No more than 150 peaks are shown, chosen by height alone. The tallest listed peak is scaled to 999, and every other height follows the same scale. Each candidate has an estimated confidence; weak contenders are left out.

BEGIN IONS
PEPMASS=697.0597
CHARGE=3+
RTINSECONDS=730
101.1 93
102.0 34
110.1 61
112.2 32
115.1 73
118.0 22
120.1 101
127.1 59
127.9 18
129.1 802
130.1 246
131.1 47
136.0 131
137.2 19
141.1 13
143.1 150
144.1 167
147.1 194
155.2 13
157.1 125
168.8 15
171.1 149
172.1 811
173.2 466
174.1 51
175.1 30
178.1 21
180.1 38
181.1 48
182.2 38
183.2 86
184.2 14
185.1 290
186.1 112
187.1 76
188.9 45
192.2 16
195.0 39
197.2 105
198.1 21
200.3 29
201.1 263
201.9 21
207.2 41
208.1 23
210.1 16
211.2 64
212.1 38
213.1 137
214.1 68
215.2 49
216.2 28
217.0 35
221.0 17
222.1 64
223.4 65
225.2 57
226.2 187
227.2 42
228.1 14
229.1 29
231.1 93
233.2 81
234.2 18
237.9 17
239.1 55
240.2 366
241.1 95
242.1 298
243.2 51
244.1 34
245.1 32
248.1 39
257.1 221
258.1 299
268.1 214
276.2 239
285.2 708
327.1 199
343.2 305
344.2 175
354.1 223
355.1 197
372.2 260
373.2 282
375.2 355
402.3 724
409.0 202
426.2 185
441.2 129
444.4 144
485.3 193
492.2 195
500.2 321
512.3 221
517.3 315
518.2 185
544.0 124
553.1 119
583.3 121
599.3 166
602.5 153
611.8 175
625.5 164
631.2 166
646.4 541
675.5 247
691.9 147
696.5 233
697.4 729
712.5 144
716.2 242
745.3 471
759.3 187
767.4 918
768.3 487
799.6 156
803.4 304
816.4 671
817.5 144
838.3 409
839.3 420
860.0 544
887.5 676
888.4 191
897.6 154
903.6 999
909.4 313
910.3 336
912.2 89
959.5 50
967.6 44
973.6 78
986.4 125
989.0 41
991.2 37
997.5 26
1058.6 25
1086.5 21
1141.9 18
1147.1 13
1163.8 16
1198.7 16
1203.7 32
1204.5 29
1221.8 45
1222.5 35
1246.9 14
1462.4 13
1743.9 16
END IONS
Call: NGLSLAALKKALAAGGYDVEK
Conf.: very high
Theoretical neutral mass: 2088.1579 Da; Precursor error: -0.3 ppm; Share of listed intensity explained: 34%; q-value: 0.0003; Observed mass: 2088.157 Da; Residues whose order the peaks leave open: N1-G2, A6-L8, K10-L12, G15-D18
Peak identities:
y1-H2O	129.1
imm Y	136.0
b3^2+	143.1
a2	144.1
y1	147.1
b2	172.1
a3	257.1
y2-H2O	258.1
b3-NH3	268.1
y2	276.2
b3	285.2
b4-H2O	354.1
b4	372.2
y3	375.2
b5	485.3
y12-H2O^2+ or y18^3+	602.5
y12^2+	611.8
y13^2+	675.5
y7	767.4
y7 isotope	768.3
y16^2+	803.4
y8	838.3
y17^2+	860.0
y9	909.4
y19^2+	959.5
y12-H2O	1203.7
y12	1221.8

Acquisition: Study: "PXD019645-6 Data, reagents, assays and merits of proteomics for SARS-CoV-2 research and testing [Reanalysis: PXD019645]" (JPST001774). Proteolytic enzyme: trypsin. Note that the instrument was Orbitrap Fusion Lumos. Fragment tolerance: 0.5 m/z.